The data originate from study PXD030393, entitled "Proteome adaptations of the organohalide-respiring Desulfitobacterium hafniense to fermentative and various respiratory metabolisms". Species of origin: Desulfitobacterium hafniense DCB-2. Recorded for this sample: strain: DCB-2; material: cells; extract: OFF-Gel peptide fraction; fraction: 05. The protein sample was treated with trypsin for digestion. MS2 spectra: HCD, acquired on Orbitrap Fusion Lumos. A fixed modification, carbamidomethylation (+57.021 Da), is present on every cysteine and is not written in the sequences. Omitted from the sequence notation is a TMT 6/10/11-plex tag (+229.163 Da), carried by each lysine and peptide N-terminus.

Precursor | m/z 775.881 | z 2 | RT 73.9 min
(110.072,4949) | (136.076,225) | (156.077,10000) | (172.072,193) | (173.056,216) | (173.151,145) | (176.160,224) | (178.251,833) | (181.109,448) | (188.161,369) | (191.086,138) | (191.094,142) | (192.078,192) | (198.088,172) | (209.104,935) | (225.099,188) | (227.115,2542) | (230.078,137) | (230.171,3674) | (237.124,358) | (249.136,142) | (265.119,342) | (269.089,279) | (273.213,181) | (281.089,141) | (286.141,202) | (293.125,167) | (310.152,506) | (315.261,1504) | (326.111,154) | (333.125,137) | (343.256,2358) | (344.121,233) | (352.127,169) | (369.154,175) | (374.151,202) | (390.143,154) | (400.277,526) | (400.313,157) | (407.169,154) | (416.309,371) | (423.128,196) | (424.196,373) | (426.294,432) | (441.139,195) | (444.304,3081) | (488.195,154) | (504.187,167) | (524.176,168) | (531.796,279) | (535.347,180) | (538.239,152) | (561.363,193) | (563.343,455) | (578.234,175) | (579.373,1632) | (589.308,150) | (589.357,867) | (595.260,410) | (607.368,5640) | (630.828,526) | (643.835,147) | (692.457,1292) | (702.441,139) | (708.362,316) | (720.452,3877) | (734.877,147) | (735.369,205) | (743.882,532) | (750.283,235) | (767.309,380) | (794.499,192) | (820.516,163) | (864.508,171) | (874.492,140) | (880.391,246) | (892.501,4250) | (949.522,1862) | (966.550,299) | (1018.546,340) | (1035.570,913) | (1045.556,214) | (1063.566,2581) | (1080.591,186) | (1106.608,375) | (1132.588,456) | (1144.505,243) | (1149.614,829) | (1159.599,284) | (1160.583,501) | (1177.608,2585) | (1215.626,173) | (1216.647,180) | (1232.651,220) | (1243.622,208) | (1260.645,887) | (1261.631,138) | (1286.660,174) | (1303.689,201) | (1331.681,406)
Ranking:
1) LTYIGDGNNM(+15.99)AH - confident, 99%
Mods: oxidation on M10; Protein match: Ornithine carbamoyltransferase (Dhaf_0794, B8FWX1); Neutral mass: 1549.747 Da
Peak identities: 110.072: immonium H, 136.076: immonium Y, 156.077: y1, 172.072: internal-GN, 173.056: internal-GD, 209.104: y2-H2O, 227.115: y2, 230.078: internal-GDG, 230.171: tag ion, 237.124: internal-TY-CO, 265.119: internal-TY, 286.141: internal-IGD, 310.152: y3-CH4SO, 315.261: a1, 333.125: internal-NM(+15.99)A, 343.256: b1, 344.121: internal-GDGN, 374.151: y3, 416.309: a2, 424.196: y4-CH4SO, 426.294: b2-H2O, 444.304: b2, 488.195: y4, 538.239: y5-CH4SO, 579.373: a3, 589.357: b3-H2O, 595.260: y6-CH4SO, 607.368: b3, 692.457: a4, 702.441: b4-H2O, 720.452: b4, 743.882: precursor-CH4SO²⁺, 767.309: y8-CH4SO, 864.508: a6, 874.492: b6-H2O, 880.391: y9-CH4SO, 892.501: b6, 949.522: b7, 1035.570: a8, 1045.556: b8-H2O, 1063.566: b8, 1144.505: y11-CH4SO, 1149.614: a9, 1159.599: b9-H2O, 1160.583: b9-NH3, 1177.608: b9, 1260.645: b10-CH4SO, 1331.681: b11-CH4SO